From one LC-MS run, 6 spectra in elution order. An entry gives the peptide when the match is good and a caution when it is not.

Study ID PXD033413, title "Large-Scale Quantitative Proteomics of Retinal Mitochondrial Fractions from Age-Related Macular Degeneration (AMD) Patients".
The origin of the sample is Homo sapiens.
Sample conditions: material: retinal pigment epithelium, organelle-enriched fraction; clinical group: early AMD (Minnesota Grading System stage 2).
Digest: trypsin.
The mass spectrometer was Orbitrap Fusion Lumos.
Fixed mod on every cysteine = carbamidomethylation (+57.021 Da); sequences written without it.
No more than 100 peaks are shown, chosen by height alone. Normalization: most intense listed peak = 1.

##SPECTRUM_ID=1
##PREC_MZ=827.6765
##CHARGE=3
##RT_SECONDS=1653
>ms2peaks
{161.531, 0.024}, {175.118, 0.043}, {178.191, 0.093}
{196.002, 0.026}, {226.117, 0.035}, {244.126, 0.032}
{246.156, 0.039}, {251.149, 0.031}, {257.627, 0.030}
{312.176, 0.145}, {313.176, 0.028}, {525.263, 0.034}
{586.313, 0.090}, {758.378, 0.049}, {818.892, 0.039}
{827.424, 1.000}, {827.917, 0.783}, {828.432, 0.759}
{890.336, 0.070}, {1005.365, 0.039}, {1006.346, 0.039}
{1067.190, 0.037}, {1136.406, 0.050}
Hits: {"DKTLYHPVSGSCMDCSESDHR": "90%"}
Molecular formula: C99H153N31O38S3 | Theoretical neutral mass: 2480.0155 Da | Order not shown by the fragments: D1-K2, T3-H6, P7-C12, C15-D19
Labelled peaks:
175.118	y(1)
226.117	b(2)-H2O
244.126	b(2)
312.176	y(2)
313.176	y(2)+i
758.378	b(6)
890.336	y(7)
1005.365	y(8)
1136.406	y(9)

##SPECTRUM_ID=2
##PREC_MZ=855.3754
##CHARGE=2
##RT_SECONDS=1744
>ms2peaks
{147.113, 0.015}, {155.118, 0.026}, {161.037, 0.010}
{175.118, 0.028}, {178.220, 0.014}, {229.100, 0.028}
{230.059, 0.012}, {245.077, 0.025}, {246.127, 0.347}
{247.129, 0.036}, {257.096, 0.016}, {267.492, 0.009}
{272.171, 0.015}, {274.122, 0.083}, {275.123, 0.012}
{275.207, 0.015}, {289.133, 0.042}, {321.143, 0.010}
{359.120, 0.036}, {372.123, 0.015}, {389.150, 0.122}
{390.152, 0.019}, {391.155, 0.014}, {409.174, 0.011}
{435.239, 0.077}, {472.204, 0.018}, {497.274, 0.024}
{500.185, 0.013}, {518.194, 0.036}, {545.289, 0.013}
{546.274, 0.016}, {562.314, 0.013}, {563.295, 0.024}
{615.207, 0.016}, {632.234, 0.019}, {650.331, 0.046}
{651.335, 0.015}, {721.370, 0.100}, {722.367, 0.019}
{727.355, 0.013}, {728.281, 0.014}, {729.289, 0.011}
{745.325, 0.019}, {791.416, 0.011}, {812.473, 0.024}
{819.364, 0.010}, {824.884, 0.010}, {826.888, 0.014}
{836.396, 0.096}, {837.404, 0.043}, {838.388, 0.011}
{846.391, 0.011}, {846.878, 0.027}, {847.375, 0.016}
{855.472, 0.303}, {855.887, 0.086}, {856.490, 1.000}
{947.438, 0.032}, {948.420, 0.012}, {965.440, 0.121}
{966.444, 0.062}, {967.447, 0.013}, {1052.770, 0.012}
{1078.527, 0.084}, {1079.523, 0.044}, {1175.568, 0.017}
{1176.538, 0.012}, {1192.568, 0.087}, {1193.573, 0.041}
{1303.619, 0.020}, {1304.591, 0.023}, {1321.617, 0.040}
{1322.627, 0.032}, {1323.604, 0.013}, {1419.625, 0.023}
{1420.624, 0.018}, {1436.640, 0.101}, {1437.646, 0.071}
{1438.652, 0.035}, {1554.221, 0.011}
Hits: {"CLDENLEDASQCKK": "99%"}
Molecular formula: C67H112N20O28S2 | Theoretical neutral mass: 1708.7396 Da | Order not shown by the fragments: C1-L2
Labelled peaks:
147.113	y(1)
245.077	DE internal
246.127	a(2)
247.129	a(2)+i
274.122	b(2)
275.123	b(2)+i
275.207	y(2)
289.133	CK internal
359.120	DEN internal
389.150	b(3)
390.152	b(3)+i
435.239	y(3)
472.204	LDEN internal
500.185	b(4)-H2O
518.194	b(4)
545.289	y(4)-H2O
546.274	y(4)-NH3
563.295	y(4)
615.207	b(5)-NH3
632.234	b(5)
650.331	y(5)
651.335	y(5)+i
721.370	y(6)
722.367	y(6)+i
745.325	b(6)
819.364	y(7)-NH3
836.396	y(7)
837.404	y(7)+i
947.438	y(8)-H2O
948.420	y(8)-NH3
965.440	y(8)
966.444	y(8)+i
967.447	y(8)+2i
1078.527	y(9)
1079.523	y(9)+i
1192.568	y(10)
1193.573	y(10)+i
1304.591	y(11)-NH3
1321.617	y(11)
1322.627	y(11)+i
1419.625	y(12)-NH3
1420.624	y(12)-NH3+i
1436.640	y(12)
1437.646	y(12)+i
1438.652	y(12)+2i

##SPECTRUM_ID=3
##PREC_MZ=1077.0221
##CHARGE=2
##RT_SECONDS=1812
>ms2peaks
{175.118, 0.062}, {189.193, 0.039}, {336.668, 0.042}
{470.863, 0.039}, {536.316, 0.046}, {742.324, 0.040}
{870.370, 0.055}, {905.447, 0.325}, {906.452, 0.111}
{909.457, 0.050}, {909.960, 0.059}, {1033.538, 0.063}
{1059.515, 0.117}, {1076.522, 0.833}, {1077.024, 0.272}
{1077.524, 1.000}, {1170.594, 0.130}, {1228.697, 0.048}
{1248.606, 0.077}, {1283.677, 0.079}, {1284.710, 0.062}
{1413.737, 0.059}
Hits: {"YGDYNKEIHKPGYLANDR": "90%"}
Molecular formula: C96H141N27O30 | Theoretical neutral mass: 2152.0338 Da | Order not shown by the fragments: Y1-D3, Y4-E7, P11-D17
Labelled peaks:
175.118	y(1)
870.370	b(7)
905.447	y(8)
906.452	y(8)+i
909.457	y(15)²⁺
909.960	y(15)²⁺+i
1033.538	y(9)
1077.024	precursor²⁺
1170.594	y(10)
1248.606	b(10)
1283.677	y(11)

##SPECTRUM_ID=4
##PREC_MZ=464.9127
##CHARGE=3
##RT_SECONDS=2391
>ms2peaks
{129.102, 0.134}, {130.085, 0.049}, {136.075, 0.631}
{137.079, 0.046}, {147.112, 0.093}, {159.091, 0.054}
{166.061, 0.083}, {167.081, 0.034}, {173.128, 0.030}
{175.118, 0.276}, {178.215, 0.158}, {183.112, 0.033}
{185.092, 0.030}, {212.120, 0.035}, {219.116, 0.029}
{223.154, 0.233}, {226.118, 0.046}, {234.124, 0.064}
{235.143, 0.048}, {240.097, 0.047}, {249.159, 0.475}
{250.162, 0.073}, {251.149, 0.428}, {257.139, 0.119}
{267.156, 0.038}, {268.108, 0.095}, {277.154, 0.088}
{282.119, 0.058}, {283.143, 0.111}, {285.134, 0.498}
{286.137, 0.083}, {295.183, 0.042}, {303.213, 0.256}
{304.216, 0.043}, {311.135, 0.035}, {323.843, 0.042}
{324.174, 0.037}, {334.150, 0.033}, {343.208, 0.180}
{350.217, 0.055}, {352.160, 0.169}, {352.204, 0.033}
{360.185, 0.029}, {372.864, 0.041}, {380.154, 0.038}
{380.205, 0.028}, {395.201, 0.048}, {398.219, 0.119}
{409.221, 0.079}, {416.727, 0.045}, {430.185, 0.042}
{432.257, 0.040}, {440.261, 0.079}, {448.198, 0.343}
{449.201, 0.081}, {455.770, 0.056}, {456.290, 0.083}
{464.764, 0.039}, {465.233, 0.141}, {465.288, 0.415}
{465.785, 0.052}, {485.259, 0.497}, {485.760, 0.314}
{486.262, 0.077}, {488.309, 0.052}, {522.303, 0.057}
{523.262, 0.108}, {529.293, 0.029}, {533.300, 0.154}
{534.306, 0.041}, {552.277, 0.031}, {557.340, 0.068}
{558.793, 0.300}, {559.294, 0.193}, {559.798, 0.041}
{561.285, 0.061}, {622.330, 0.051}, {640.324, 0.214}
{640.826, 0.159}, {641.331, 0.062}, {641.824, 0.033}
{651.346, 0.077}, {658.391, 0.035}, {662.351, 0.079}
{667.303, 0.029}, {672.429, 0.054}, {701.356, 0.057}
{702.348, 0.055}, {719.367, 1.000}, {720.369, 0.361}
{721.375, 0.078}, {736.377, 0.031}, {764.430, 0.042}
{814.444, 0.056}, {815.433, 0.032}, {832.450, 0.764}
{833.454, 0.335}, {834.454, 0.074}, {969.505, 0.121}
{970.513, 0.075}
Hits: {"FWINERTGEIK": "90%"}
Molecular formula: C64H97N17O18 | Theoretical neutral mass: 1391.7197 Da | Order not shown by the fragments: F1-W2, I3-N4, R6-I10
Labelled peaks:
129.102	y(1)-H2O
130.085	y(1)-NH3
147.112	y(1)
159.091	immonium W
334.150	b(2)
343.208	y(6)-H2O²⁺
352.204	y(6)²⁺
416.727	y(7)²⁺
529.293	y(5)-H2O
561.285	b(4)
814.444	y(7)-H2O
815.433	y(7)-NH3
832.450	y(7)
833.454	y(7)+i
834.454	y(7)+2i

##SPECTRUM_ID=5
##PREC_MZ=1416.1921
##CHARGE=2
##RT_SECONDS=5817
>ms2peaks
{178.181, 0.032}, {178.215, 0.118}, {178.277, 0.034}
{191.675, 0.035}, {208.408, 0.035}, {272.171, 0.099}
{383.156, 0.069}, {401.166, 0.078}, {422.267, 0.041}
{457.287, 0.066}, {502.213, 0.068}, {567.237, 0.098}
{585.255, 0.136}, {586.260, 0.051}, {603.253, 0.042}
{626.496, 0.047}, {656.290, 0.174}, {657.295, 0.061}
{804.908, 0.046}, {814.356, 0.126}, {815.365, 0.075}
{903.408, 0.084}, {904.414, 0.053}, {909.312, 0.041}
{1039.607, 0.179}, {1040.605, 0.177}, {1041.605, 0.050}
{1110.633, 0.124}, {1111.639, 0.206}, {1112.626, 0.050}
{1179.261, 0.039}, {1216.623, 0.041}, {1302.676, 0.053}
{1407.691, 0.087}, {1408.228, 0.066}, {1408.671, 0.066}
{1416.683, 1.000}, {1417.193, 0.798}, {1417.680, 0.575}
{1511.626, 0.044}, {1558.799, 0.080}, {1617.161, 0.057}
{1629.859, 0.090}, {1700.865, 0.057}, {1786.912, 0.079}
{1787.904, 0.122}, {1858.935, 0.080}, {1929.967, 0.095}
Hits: {"[+42.0106]-ADTATTASAAAASAASASSDAPPFQLGKPR": "90%"}
Molecular formula: C119H191N35O45 | Theoretical neutral mass: 2830.3733 Da | Order not shown by the fragments: A1-A4, A7-A10, S13-D20, P22-L26, G27-K28, P29-R30
Labelled peaks:
272.171	y(2)
383.156	b(4)-H2O
401.166	b(4)
457.287	y(4)
502.213	b(5)
585.255	b(6)-H2O
586.260	b(6)-H2O+i
603.253	b(6)
656.290	b(7)-H2O
657.295	b(7)-H2O+i
814.356	b(9)-H2O
815.365	b(9)-H2O+i
903.408	b(10)
904.414	b(10)+i
1039.607	y(9)
1040.605	y(9)+i
1041.605	y(9)+2i
1110.633	y(10)
1407.691	precursor-NH3²⁺
1786.912	y(18)
1787.904	y(18)+i

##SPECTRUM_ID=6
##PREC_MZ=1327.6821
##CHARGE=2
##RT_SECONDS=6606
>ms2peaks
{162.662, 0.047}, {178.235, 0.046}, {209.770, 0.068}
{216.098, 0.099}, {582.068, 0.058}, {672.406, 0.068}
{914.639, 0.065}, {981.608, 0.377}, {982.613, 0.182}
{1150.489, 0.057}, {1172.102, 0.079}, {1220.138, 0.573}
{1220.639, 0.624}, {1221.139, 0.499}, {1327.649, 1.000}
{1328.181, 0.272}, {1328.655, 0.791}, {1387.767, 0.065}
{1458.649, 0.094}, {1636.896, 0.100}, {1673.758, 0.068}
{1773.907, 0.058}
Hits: {"SQPPGISSQHFTYQDPVLLSLSPR": "60%"}
Labelled peaks:
216.098	b(2)
672.406	y(6)
981.608	y(9)
982.613	y(9)+i
1220.138	y(22)²⁺
1220.639	y(22)²⁺+i
1221.139	y(22)²⁺+2i
1387.767	y(12)
1673.758	b(15)